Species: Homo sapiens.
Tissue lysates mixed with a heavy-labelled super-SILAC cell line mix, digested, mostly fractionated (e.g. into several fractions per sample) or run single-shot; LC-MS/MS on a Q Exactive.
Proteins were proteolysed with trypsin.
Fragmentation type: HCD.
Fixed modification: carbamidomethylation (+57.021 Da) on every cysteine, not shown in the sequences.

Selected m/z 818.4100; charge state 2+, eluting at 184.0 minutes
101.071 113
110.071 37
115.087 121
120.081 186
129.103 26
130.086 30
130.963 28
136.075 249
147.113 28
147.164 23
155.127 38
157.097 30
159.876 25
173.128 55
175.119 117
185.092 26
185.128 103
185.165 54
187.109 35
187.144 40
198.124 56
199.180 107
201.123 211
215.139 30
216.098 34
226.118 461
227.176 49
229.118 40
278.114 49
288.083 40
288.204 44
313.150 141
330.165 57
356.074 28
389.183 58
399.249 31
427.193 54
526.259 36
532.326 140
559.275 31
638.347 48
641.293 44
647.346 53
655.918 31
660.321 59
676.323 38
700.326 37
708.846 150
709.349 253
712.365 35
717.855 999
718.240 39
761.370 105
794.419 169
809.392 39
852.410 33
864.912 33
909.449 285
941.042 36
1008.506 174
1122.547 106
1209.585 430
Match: ISPQSNVDFDLMLR via the M+1 peak
Confidence in the match: 90%
Next best: none in contention
Monoisotopic mass: 1633.8134 Da | Intensity explained: 73% | From protein: Methyltransferase-like 26 (METTL26, Q96S19) | Position in protein: 148-161 | Order taken from the database: P3-Q4, L11-M12
Assigned peaks: 101.071 immonium Q; 120.081 immonium F; 157.097 internal SP-CO; 173.128 a2; 175.119 y1; 185.092 internal SP; 198.124 internal PQ-CO; 201.123 b2; 216.098 internal QS; 226.118 internal PQ; 229.118 internal DL; 288.204 y2; 313.150 internal SPQ; 427.193 internal PQSN; 526.259 internal PQSNV; 532.326 y4; 647.346 y5; 660.321 y11-H2O²⁺; 708.846 y12-H2O²⁺; 709.349 b7-NH3; 717.855 y12²⁺; 761.370 y13²⁺; 794.419 y6; 809.392 p-NH3²⁺; 909.449 y7; 1008.506 y8; 1122.547 y9; 1209.585 y10